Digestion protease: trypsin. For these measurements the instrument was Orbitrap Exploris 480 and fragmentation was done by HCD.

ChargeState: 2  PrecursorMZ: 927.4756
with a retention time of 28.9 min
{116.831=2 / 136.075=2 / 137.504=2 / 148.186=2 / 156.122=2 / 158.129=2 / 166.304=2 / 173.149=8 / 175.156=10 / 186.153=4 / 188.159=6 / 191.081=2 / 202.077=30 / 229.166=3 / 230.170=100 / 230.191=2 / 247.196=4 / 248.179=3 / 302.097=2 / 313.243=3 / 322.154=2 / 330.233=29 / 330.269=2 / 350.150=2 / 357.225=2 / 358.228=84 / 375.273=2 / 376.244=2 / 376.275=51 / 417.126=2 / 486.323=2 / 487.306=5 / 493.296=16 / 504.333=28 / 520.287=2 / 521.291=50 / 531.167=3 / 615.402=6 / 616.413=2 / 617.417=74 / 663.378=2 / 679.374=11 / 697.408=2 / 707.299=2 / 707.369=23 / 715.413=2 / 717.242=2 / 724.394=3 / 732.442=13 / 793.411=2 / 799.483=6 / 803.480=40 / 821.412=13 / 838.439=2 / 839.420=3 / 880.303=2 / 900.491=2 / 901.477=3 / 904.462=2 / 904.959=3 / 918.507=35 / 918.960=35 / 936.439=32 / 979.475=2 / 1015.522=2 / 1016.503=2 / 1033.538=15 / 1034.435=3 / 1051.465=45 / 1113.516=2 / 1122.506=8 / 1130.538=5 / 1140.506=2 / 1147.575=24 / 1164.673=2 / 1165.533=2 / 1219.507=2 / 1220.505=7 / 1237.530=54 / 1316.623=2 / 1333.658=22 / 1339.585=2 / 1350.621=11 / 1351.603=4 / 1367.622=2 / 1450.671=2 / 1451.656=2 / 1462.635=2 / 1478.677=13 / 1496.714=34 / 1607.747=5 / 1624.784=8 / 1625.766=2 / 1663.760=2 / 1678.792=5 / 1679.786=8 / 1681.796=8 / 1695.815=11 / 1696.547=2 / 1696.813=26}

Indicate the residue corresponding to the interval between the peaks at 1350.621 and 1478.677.
gap=128.056; residue=glutamine (Q); residue mass=128.059

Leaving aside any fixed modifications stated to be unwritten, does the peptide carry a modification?
Yes, the peptide carries a TMT 6/10/11-plex tag on the N-terminus and a TMT 6/10/11-plex tag on K11.

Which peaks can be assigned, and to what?
- 376.275: y1+
- 504.333: y2+
- 617.417: y3+
- 732.442: y4+
- 803.480: y5+
- 918.507: y6+
- 1033.538: y7+
- 1147.575: y8+
- 1333.658: y9+
- 1496.714: y10+
- 358.228: b1+
- 521.291: b2+
- 707.369: b3+
- 821.412: b4+
- 936.439: b5+
- 1051.465: b6+
- 1122.506: b7+
- 1237.530: b8+
- 1350.621: b9+
- 1478.677: b10+
- 486.323: y2-H2O+
- 487.306: y2-NH3+
- 715.413: y4-NH3+
- 900.491: y6-H2O+
- 901.477: y6-NH3+
- 1015.522: y7-H2O+
- 1016.503: y7-NH3+
- 1316.623: y9-NH3+
- 1034.435: b6-NH3+
- 1220.505: b8-NH3+
- 330.233: a1+
- 493.296: a2+
- 679.374: a3+
- 1450.671: a10+
- 918.960: prec-NH3++
- 302.097: int(DDA)
- 322.154: int(YW-CO)
- 350.150: int(YW)
- 417.126: int(DDAD)
- 136.075: imm(Y)
- 230.170: intact tag

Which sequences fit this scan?
[+229.1629]-QYWNDDADLQK[+229.1629]
Match confidence: 0.99

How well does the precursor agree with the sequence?
The expected m/z is 927.4753, making the error +0.3 ppm.

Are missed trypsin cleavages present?
None were missed.

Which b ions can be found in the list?
b1, b2, b3, b4, b5, b6, b7, b8, b9 and b10.